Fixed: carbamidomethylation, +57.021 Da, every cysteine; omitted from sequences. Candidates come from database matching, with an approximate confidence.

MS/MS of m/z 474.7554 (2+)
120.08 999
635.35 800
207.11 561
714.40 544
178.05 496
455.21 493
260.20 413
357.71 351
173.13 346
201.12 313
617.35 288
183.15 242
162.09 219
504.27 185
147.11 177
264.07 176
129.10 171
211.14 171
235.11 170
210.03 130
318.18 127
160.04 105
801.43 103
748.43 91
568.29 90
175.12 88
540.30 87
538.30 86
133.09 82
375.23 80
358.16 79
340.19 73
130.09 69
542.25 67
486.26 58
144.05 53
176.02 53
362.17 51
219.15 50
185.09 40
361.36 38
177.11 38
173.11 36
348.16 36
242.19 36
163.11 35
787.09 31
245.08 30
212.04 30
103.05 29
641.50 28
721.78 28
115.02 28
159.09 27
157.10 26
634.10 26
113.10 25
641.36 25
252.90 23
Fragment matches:
120.08: Imm-F
129.10: y1-18
130.09: y1-17
147.11: y1
157.10: int(SP-28)
183.15: int(PL-28)
185.09: int(SP)
207.11: a2
211.14: int(PL)
235.11: b2
242.19: y2-18
245.08: int(ED)
260.20: y2
340.19: int(PLE)
357.71: y6(2+)
358.16: int(LED)
375.23: y3
455.21: int(PLED)
486.26: y4-18
504.27: y4
568.29: int(PLEDL)
617.35: y5
714.40: y6
801.43: y7
Best hit: FSPLEDLK
ID confidence: high, 99%
PTMs: none
Formula: C44H69N9O14
Theoretical neutral mass: 947.4964 Da
Precursor error: -0.2 ppm
Matched intensity: 58%
Bonds covered: 7 of 7
Observed mass: 947.496 Da
Residues the ladder does not order: none

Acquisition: Protein digestion was performed with trypsin. The instrument in this experiment was Q Exactive; ions were fragmented by HCD.